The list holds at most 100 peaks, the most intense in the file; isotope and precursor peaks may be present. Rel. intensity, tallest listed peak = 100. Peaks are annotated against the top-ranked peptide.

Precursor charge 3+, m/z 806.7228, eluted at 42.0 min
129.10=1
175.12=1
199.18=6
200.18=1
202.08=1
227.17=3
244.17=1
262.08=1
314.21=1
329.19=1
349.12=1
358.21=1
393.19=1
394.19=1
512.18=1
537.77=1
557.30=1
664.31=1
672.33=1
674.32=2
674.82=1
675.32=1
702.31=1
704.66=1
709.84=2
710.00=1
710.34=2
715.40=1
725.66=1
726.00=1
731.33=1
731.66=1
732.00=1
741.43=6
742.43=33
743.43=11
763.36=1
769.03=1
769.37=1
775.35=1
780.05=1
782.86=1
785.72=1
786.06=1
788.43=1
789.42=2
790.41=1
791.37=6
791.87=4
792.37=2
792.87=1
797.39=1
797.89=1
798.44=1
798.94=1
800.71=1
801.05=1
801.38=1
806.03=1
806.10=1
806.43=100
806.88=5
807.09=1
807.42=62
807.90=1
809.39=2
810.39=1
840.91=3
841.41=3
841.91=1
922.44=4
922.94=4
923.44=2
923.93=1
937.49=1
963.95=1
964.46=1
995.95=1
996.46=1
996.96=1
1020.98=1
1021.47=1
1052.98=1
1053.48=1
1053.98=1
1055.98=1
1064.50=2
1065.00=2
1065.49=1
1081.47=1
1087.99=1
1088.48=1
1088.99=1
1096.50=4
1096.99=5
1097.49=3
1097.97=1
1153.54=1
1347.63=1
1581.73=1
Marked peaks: 129.10 [y1-H2O], 199.18 [a2], 200.18 [a2 M+1], 227.17 [b2], 244.17 [y2], 314.21 [b3], 349.12 [int SNM(ox)], 358.21 [y3], 512.18 [int SNM(ox)Y], 537.77 [y9++], 557.30 [y5], 672.33 [y6], 674.32 [y12++], 674.82 [y12++ M+1], 675.32 [y12++ M+2], 709.84 [y13++], 710.34 [y13++ M+1], 731.33 [y19+++], 731.66 [y19+++ M+1], 732.00 [y19+++ M+2], 769.03 [y20+++], 782.86 [y14-NH3++], 791.37 [y14++], 791.87 [y14++ M+1], 792.37 [y14++ M+2], 792.87 [y14++ M+3], 800.71 [parent-H2O+++], 801.05 [parent-H2O+++ M+1], 801.38 [parent-H2O+++ M+2], 809.39 [y7], 810.39 [y7 M+1], 840.91 [y15++], 841.41 [y15++ M+1], 841.91 [y15++ M+2], 922.44 [y16++], 922.94 [y16++ M+1], 923.44 [y16++ M+2], 937.49 [y8], 963.95 [y17-CH4SO++], 964.46 [y17-CH4SO++ M+1], 995.95 [y17++], 996.46 [y17++ M+1], 996.96 [y17++ M+2], 1020.98 [y18-CH4SO++], 1021.47 [y18-CH4SO++ M+1], 1052.98 [y18++], 1053.48 [y18++ M+1], 1053.98 [y18++ M+2], 1087.99 [b19++], 1088.48 [b19++ M+1], 1088.99 [b19++ M+2], 1096.50 [y19++], 1347.63 [y12], 1581.73 [y14]
Proposed peptide: LLSNM(ox)YVYAGSEHKHDAQNPK, probability 0.99
Calculated mass: 2417.1434 Da; Error: +1.3 ppm; Backbone bonds with an ion: 16 of 20; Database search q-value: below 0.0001; Source protein: Large ribosomal subunit protein uL13 (rplM, A0A139LT76); Protein positions: 125-145; Measured neutral mass: 2417.147 Da

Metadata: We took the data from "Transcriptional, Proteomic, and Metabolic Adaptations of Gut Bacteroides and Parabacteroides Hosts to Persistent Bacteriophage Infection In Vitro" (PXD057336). The sample was digested using trypsin. Fragmentation by HCD; spectra measured on Orbitrap Exploris 480.